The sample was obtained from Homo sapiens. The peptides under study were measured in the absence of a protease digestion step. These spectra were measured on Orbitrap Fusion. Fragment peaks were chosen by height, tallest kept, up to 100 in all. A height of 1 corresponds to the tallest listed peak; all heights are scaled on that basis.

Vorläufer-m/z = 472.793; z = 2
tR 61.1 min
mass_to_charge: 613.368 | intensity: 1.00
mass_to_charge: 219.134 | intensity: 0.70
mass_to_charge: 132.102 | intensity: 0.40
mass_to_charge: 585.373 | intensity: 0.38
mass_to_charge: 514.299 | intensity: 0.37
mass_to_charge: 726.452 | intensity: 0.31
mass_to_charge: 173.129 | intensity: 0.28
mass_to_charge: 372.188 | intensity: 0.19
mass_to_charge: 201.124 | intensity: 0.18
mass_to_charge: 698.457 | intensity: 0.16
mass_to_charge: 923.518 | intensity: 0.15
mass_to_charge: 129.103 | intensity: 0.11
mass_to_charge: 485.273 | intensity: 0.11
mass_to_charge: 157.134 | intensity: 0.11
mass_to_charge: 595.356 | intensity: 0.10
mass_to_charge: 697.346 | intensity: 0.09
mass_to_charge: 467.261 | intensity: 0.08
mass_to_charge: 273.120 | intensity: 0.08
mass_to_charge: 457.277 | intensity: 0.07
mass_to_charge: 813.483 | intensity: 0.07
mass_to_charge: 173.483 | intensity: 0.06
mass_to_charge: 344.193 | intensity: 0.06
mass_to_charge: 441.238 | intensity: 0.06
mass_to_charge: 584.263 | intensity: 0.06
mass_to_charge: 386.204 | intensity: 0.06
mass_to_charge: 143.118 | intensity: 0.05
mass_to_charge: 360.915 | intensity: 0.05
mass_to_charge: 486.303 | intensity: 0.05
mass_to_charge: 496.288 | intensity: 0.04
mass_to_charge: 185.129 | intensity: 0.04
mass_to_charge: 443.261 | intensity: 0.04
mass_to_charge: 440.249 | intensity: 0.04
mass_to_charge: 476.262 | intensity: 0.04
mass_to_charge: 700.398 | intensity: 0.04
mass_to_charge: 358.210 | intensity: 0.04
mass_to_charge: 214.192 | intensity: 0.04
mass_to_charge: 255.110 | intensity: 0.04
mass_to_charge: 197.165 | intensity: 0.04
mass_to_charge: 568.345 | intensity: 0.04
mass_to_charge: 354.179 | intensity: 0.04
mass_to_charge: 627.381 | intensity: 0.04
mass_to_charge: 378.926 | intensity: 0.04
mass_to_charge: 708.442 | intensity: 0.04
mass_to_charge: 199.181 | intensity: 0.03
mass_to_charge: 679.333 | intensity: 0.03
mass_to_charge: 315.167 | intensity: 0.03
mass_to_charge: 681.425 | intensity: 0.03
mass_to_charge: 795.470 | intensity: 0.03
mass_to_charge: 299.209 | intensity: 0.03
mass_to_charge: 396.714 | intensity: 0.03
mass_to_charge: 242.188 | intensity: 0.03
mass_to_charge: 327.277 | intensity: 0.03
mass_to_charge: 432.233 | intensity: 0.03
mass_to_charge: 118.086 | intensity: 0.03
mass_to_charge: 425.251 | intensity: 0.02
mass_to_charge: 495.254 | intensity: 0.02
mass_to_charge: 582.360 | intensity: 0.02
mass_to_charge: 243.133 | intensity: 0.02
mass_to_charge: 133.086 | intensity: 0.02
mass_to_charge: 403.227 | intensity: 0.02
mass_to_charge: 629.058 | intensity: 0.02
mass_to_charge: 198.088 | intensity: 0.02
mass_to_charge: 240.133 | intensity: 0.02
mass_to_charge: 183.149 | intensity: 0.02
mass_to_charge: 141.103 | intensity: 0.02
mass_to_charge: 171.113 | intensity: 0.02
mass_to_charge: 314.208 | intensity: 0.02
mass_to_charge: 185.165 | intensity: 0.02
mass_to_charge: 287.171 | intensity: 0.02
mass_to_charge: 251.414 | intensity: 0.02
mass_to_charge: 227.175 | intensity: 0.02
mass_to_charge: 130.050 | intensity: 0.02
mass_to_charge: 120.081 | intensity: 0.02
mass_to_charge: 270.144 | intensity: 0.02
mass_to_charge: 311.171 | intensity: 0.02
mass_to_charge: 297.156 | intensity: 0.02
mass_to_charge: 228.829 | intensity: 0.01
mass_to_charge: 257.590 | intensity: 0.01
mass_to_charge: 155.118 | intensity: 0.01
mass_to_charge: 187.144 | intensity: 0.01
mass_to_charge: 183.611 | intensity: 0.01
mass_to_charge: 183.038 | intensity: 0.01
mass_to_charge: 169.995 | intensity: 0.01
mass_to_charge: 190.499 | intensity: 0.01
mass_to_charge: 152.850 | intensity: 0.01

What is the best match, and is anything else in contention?
KLGGSAVISL (firm)

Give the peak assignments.
y1 = 132.102; y2 = 219.134; b2 = 242.188; b3 = 299.209; b5 = 443.261; b6 = 514.299; b7 = 613.368; b8 = 726.452; b9 = 813.483; y2-H2O = 201.124; y3-H2O = 314.208; b5-H2O = 425.251; b6-H2O = 496.288; b7-H2O = 595.356; b8-H2O = 708.442; b9-H2O = 795.470; a2 = 214.192; a6 = 486.303; a7 = 585.373; a8 = 698.457; int. LG-CO = 143.118; int. LG = 171.113; int. GGSA = 273.120; int. LGGS = 315.167